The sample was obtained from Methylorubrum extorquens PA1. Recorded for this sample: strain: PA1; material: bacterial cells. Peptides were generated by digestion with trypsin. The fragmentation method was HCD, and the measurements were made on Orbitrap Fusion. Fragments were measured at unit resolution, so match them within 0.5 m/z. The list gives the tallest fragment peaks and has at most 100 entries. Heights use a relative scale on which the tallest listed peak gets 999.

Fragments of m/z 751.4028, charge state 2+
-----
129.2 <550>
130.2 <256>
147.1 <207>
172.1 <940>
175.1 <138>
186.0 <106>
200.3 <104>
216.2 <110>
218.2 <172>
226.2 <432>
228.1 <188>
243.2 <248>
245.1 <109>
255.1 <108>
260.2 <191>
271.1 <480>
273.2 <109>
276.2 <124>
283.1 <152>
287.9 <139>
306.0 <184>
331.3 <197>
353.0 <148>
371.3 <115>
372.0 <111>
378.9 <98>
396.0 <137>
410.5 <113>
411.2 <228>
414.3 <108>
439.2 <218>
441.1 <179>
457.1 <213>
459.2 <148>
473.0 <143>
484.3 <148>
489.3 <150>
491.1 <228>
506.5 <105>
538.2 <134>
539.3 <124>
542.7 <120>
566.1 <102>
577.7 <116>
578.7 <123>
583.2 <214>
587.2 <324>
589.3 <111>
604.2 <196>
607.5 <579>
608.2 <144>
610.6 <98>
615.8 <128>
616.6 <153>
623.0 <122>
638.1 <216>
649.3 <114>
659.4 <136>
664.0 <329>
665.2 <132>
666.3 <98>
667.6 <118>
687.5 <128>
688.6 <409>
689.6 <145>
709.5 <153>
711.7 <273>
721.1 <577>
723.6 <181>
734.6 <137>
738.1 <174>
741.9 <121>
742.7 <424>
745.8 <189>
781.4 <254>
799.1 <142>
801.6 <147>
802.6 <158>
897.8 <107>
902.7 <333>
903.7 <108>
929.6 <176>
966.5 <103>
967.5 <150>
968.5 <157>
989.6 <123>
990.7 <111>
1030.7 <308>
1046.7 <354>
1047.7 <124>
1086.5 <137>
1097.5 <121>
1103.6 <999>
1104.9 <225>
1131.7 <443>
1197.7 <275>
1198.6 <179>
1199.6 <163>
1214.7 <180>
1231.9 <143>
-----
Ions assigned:
1103.6 → y11
172.1 → b2
129.2 → y1-H2O
271.1 → b3
742.7 → precursor-H2O++
688.6 → y6
1046.7 → y10
902.7 → y8
587.2 → y5
243.2 → a3
439.2 → b5-NH3
147.1 → y1
331.3 → y3
218.2 → y2
616.6 → y12++
459.2 → y4
801.6 → y7
689.6 → y6 M+1
1231.9 → y12
1047.7 → y10 M+1
989.6 → y9
371.3 → a4
903.7 → y8 M+1
200.3 → y2-H2O
Putative peptide: GNVQGGSTLTQQLAK
ID confidence: 99%
Modifications: none
Precursor error: +0.9 ppm
Bond coverage: 13 of 14
Neutral mass: 1500.791 Da
Stretches of unproven order: G1-N2